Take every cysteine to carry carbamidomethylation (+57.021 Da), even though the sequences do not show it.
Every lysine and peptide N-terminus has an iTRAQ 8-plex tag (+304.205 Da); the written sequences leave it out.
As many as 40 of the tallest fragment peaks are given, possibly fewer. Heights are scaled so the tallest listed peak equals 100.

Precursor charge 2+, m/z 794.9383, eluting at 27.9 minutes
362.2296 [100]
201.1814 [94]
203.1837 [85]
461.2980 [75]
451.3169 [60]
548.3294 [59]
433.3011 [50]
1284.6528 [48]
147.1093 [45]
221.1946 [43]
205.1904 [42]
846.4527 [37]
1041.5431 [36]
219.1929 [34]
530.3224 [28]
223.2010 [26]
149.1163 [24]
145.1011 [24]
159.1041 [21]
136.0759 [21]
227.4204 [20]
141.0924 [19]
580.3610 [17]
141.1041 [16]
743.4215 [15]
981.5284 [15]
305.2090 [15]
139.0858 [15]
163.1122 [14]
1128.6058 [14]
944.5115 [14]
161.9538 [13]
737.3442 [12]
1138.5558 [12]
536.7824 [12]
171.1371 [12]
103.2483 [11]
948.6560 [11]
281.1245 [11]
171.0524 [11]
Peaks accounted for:
b1 362.2296
b2 461.2980
y1 451.3169
b3 548.3294
a2 433.3011
b6 846.4527
y6 1041.5431
b3-H2O 530.3224
immonium Y 136.0759
y2 580.3610
y3 743.4215
cleaved tag 305.2090
y5 944.5115
b8 1138.5558
Best candidate: GVSPSNYEK
Confidence: confident
Alternatives: none
Modifications: only the fixed ones; Formula: C56[13C]14H113N17[15N]2O22; Precursor error: -6.1 ppm; Bond coverage: 7 of 8; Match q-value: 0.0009; Taxon: Capra hircus; Measured neutral mass: 1587.862 Da; Order not shown by the fragments: S5-N6

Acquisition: The biological source of the sample is Capra hircus. Digestion protease: trypsin. Instrument | Q Exactive HF.